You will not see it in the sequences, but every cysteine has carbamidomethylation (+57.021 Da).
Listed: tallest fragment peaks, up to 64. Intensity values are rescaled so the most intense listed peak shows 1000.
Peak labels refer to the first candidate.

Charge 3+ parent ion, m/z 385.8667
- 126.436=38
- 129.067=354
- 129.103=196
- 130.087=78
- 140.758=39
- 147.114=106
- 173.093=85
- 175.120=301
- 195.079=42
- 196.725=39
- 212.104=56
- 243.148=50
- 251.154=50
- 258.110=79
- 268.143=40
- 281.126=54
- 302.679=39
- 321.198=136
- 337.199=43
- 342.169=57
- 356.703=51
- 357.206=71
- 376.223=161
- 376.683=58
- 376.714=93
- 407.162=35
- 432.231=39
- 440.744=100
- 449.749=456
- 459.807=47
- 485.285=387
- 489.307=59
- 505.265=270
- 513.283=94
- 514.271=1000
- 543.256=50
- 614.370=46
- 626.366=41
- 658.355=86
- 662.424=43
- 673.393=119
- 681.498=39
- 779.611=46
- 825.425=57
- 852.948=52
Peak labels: 514.271 [y(8)^2]; 449.749 [y(7)^2]; 485.285 [y(4)]; 129.067 [b(2)]; 175.120 [y(1)]; 505.265 [y(8)-H2O^2]; 321.198 [y(5)^2]; 440.744 [y(7)-H2O^2]; 376.714 [y(6)-NH3^2]; 258.110 [b(3)]; 212.104 [PN internal]; 243.148 [y(4)^2]; 543.256 [EEQR internal]
Match: GAEEQRPNVR
Chance of being right: 99%
Elemental formula: C46H78N18O17
Precursor mass error: -0.8 ppm
Share of listed intensity explained: 62%
Source protein: Uncharacterized protein LOC113496173 isoform X1 (LOC113496173, A0A7E5VRZ5)
Protein positions: 235-244
Precursor neutral mass: 1154.578 Da
Residues whose order the peaks leave open: G1-A2, E4-Q5, P7-V9

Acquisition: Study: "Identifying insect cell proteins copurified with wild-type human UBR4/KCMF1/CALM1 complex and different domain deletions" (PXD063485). The sample material stems from Trichoplusia ni. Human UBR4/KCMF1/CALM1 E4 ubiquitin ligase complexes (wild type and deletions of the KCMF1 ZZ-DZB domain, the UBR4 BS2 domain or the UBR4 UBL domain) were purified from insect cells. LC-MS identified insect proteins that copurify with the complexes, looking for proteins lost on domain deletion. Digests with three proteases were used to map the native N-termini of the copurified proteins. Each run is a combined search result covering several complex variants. Proteins were cut into peptides with trypsin. MS2 spectra: HCD, acquired on Orbitrap Exploris 480.